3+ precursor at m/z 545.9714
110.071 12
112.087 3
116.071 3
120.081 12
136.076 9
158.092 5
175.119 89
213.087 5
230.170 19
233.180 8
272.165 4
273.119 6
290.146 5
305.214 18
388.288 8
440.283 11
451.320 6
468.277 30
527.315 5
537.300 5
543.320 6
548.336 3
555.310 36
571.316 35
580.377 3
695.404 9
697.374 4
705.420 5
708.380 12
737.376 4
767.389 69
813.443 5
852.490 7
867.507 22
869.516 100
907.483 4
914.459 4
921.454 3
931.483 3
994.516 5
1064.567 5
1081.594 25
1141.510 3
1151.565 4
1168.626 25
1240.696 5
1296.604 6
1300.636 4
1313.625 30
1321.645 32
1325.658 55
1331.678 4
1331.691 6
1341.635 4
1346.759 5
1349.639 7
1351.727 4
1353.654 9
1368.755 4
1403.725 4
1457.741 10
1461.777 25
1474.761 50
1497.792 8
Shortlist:
1. (tmtpro)-YSPDFK(tmtpro)DR	very high
Share of listed intensity explained: 56%; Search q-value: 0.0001; Protein match: Periplakin (Ppl, Q9R269); Protein's organism: Mus musculus; Observed mass: 1634.892 Da; Order taken from the database: P3-D4
Peak identities: y(4) (869.516), y(1) (175.119), b(4) (767.389), b(2) (555.310), b(1) (468.277), y(6) (1081.594), b(7) (1461.777), y(7) (1168.626), whole tag (305.214), immonium F (120.081), a(1) (440.283), int(DFK(tmtpro)) (695.404), immonium Y (136.076), y(4)-NH3 (852.490), y(2)-NH3 (273.119), a(2) (527.315), y(1)-NH3 (158.092), int(PD) (213.087), b(6) (1346.759), y(2) (290.146), y(3)-NH3 (705.420), y(6)-NH3 (1064.567), b(2)-H2O (537.300), int(PDFK(tmtpro)D) (907.483), b(5) (914.459), immonium R-NH3 (112.087), int(FK(tmtpro)) (580.377), int(K(tmtpro)D) (548.336)

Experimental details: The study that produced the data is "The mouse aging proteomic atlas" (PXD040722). Sample species: Mus musculus. Recorded for this sample: strain: C57BL/6J; genotype: wild type; mixed in run: ages 6, 15, 24 and 30 months. Digest: trypsin. Instrument | Orbitrap Fusion Lumos.